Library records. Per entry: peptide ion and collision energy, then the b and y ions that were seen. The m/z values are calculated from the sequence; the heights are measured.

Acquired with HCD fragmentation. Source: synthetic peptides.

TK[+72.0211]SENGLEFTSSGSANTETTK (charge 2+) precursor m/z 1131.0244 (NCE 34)
147.113 10 y1
248.160 17 y2
302.171 100 b2
349.208 34 y3
389.203 50 b3
478.251 24 y4
579.298 40 y5
689.310 11 b6
693.341 42 y6
764.378 39 y7
851.411 21 y8
908.432 58 y9
995.464 49 y10
1082.496 93 y11
1183.544 92 y12
1330.612 85 y13
1459.655 69 y14
1572.739 13 y15
1629.760 34 y16
1743.803 10 y17
1959.878 13 y19

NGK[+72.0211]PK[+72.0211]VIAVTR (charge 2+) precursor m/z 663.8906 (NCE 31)
172.072 2 b2
175.119 10 y1
276.167 9 y2
335.182 1 b5++
372.188 46 b3
375.235 3 y3
441.258 3 b7++
446.272 7 y4
478.300 22 y8++
526.311 1 b9++
559.356 10 y5
578.358 6 y9++
658.425 13 y6
768.425 1 b6
858.541 7 y7
881.509 1 b7
952.546 1 b8
955.594 100 y8

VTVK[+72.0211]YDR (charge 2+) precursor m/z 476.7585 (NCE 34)
175.119 51 y1
201.123 42 b2
290.146 6 y2
300.192 9 b3
327.166 5 y4++
376.701 11 y5++
453.209 48 y3
653.325 100 y4
752.394 87 y5
853.441 51 y6

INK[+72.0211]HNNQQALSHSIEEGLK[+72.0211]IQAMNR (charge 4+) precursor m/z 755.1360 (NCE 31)
175.119 22 y1
210.605 1 y3++
228.134 43 b2
246.123 3 y4++
289.162 17 y2
310.153 5 y5++
366.695 4 y6++
397.201 1 b6++
411.220 15 y10+++
420.202 34 y3
428.250 6 b3
454.234 2 y11+++
466.753 9 y7++
491.239 50 y4
525.260 4 b8++
565.309 10 b4
596.299 3 b15+++
619.298 100 y5
658.321 6 b17+++
660.836 1 b11++
679.352 13 b5
729.366 7 b12++
732.382 76 y6
772.882 12 b13++
793.395 2 b6
800.415 1 b20+++
829.424 2 b14++
849.436 1 y14++
892.952 2 y15++
893.945 12 b15++
910.461 1 b23+++
921.454 4 b7
932.498 35 y7
948.475 10 b24+++
949.494 6 y16++
958.466 14 b16++
986.977 54 b17++
1043.519 67 b18++
1045.582 1 y8
1049.512 2 b8
1102.604 1 y9
1120.549 9 b9
1143.577 22 b19++
1200.119 2 b20++
1231.646 1 y10
1233.633 9 b10
1320.666 1 b11
1395.701 1 y23++
1457.724 3 b12
1473.773 1 y12
1657.840 1 b14

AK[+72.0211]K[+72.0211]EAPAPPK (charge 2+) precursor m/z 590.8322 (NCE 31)
147.113 100 y1
244.166 36 y2
272.160 39 b2
336.682 1 b5++
341.218 77 y3
355.198 1 y7++
412.255 5 y4
420.727 1 b7++
455.256 5 y8++
472.277 16 b3
509.308 16 y5
555.314 19 y9++
580.345 14 y6
601.319 6 b4
672.356 5 b5
709.388 29 y7
769.409 3 b6
840.446 6 b7
909.504 54 y8
937.499 1 b8
1109.620 1 y9

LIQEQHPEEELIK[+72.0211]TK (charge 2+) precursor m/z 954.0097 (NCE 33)
147.113 15 y1
227.175 15 b2
248.160 33 y2
355.234 21 b3
448.277 65 y3
484.277 13 b4
561.361 13 y4
612.335 12 b5
617.291 6 b10++
648.346 9 y10++
749.394 37 b6
840.926 5 y13++
1061.573 9 y8
1104.532 8 b9
1158.625 100 y9
1233.575 26 b10
1295.684 20 y10
1346.659 33 b11
1423.743 5 y11
1459.743 26 b12
1659.859 12 b13

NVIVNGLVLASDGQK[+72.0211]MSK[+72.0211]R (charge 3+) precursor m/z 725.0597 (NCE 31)
175.119 100 y1
214.119 76 b2
297.157 1 y4++
327.203 31 b3
397.215 12 y5++
426.271 11 b4
461.245 12 y6++
462.267 25 y3
489.755 2 y7++
540.314 6 b5
590.785 2 y9++
593.308 41 y4
597.336 20 b6
682.846 5 y11++
710.420 22 b7
793.424 60 y5
809.488 19 b8
856.456 2 b16++
921.482 11 y6
922.572 5 b9
978.504 21 y7
980.530 6 y17++
1093.531 13 y8
1180.563 46 y9
1251.600 30 y10
1364.684 28 y11
1576.836 2 y13

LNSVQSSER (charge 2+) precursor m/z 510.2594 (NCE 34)
228.134 39 b2
606.284 88 y5
792.385 100 y7
906.428 37 y8

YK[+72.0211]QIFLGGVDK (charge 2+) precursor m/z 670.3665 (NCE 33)
147.113 35 y1
262.140 31 y2
361.208 11 y3
364.187 89 b2
376.703 4 b5++
418.230 25 y4
475.251 70 y5
492.245 40 b3
588.335 41 y6
588.835 7 y10++
605.329 7 b4
735.404 83 y7
752.398 6 b5
848.488 80 y8
976.546 100 y9
1176.662 15 y10

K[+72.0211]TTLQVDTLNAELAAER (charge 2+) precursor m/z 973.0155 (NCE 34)
175.119 31 y1
302.171 44 b2
304.162 8 y2
375.199 11 y3
403.219 60 b3
446.236 15 y4
516.303 9 b4
559.320 22 y5
644.361 8 b5
688.362 11 y6
743.430 3 b6
759.400 17 y7
873.442 38 y8
959.504 3 b8
986.527 20 y9
1087.574 48 y10
1202.601 100 y11
1301.670 80 y12
1429.728 53 y13
1542.812 24 y14
1643.860 20 y15
1744.908 4 y16

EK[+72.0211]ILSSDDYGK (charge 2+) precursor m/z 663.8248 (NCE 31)
147.113 15 y1
204.134 25 y2
322.187 1 b5++
330.166 77 b2
367.198 33 y3
442.703 1 y8++
443.250 28 b3
482.225 20 y4
499.245 1 y9++
556.334 3 b4
597.251 10 y5
599.304 5 y10++
643.366 1 b5
684.284 30 y6
771.316 93 y7
884.400 100 y8
960.452 1 b8
997.484 71 y9
1197.600 1 y10